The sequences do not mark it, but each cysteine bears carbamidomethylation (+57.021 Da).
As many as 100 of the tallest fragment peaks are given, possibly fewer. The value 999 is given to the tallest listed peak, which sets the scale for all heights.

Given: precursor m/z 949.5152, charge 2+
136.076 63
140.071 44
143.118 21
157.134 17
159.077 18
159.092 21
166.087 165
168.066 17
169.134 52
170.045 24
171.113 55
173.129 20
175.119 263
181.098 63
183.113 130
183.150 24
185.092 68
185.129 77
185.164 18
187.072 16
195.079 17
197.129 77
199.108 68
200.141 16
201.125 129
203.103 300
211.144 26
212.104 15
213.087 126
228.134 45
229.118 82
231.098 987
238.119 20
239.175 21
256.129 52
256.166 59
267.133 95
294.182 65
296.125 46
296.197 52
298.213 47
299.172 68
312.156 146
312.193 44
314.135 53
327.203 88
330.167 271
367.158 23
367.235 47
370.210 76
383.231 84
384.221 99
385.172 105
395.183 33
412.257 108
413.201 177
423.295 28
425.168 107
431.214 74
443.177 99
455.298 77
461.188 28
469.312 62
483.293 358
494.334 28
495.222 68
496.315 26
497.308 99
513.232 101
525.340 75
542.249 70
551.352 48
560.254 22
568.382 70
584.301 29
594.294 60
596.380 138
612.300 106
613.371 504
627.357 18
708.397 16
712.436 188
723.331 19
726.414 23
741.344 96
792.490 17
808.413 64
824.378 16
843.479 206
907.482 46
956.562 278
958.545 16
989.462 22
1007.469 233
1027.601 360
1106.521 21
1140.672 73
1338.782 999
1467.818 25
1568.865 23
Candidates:
1) TEVTEPTLALMVPLLDR	99%
Modifications: none
Monoisotopic mass: 1897.0231 Da
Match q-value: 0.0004
Measured neutral mass: 1897.016 Da
Order not shown by the fragments: T1-E2, P6-L8, P13-D16
Peak labels:
ion	m/z
int LA-CO	157.13
int VP-CO	169.13
int PT-CO	171.11
int VT-CO	173.13
y1	175.12
int PT-H2O	181.10
int VT-H2O	183.11
int PL-CO	183.15
int LA	185.13
int VP	197.13
int PT	199.11
int VT	201.13
a2	203.10
int PL	211.14
b2-H2O	213.09
int EV	229.12
b2	231.10
int PTL-H2O	294.18
int LAL	298.21
b3-H2O	312.16
int PTL	312.19
b3	330.17
int PTLA	383.23
b4-H2O	413.20
int VPLL	423.30
b4	431.21
int PTLAL	496.32
b5-H2O	542.25
b5	560.25
y5	613.37
int PTLALM	627.36
y6	712.44
y7	843.48
y8	956.56
y9	1027.60
y12	1338.78
y13	1467.82
y14	1568.87

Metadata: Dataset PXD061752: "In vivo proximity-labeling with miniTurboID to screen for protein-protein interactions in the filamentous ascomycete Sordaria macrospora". organism=Sordaria macrospora. Mycelium grown 3 days in BMM, biotin pulse; lysis, Strep-Tactin affinity capture of biotinylated proteins, SDS-PAGE, in-gel trypsin digestion, C18 StageTips; nanoLC C18 on Q Exactive HF, data-dependent top10 HCD; MaxQuant LFQ. Conditions of this sample: material: mycelium, biotin affinity-enriched proteins; medium: Biomalt maize medium. Digestion protease: trypsin. The experiment used Q Exactive HF as its mass spectrometer. These are deconvoluted peaks, so an ion of higher charge, the precursor included, can appear at its 1+ m/z.